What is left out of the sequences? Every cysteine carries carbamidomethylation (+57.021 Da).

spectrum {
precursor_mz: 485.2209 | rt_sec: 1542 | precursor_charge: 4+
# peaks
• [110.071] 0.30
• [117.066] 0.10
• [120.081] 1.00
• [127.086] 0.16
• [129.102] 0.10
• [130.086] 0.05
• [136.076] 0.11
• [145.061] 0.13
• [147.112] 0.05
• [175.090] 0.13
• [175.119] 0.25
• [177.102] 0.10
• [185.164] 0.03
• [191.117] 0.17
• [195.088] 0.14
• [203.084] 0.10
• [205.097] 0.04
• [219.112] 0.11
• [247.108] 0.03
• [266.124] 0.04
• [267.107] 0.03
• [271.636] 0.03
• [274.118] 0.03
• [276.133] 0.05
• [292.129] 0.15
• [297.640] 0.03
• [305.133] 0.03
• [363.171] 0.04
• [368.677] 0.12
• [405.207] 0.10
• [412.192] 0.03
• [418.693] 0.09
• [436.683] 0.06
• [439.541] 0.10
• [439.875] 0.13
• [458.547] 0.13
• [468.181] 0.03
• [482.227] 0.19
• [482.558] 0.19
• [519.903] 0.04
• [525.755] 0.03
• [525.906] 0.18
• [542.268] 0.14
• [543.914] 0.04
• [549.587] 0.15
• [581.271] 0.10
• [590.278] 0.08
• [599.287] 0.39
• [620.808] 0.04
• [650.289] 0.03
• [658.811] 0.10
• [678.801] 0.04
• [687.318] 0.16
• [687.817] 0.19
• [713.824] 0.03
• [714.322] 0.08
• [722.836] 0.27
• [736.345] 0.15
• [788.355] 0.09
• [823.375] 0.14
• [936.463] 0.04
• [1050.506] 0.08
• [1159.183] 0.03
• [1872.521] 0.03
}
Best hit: SGFAMAGHENLSHGHTER
Confidence: confident, 99%
Other possibilities: none close
Modified residues: none | Theoretical neutral mass: 1936.8598 Da | Protein match: Transcription factor HIVEP2 (HIVEP2, P31629) | Position in protein: 740-757 | Protein's organism: Homo sapiens
Explained peaks: 110.071 immonium H, 117.066 a2, 120.081 immonium F, 145.061 b2, 175.090 int. AM-CO, 175.119 y1, 177.102 int. GF-CO, 191.117 int. FA-CO, 195.088 int. GH, 203.084 int. AM, 205.097 int. GF, 219.112 int. FA, 266.124 int. AGH, 267.107 int. HE, 271.636 y4²⁺, 274.118 b3-H2O, 276.133 int. GFA, 292.129 b3, 368.677 y6²⁺, 405.207 y3, 412.192 y7²⁺, 439.541 y11³⁺, 439.875 y11³⁺ 13C, 458.547 y12³⁺, 482.227 y13³⁺, 482.558 y13³⁺ 13C, 525.755 y9²⁺, 525.906 y14³⁺, 542.268 y4, 549.587 y15³⁺, 581.271 y5-H2O, 590.278 y10²⁺, 599.287 y5, 650.289 y11-NH3²⁺, 658.811 y11²⁺, 678.801 y12-NH3²⁺, 687.318 y12²⁺, 687.817 y12²⁺ 13C, 713.824 y13-H2O²⁺, 714.322 y13-NH3²⁺, 722.836 y13²⁺, 736.345 y6, 788.355 y14²⁺, 823.375 y7, 936.463 y8, 1050.506 y9

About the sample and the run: Origin (species): Homo sapiens. Proteins were cut into peptides with trypsin. The method of fragmentation was HCD.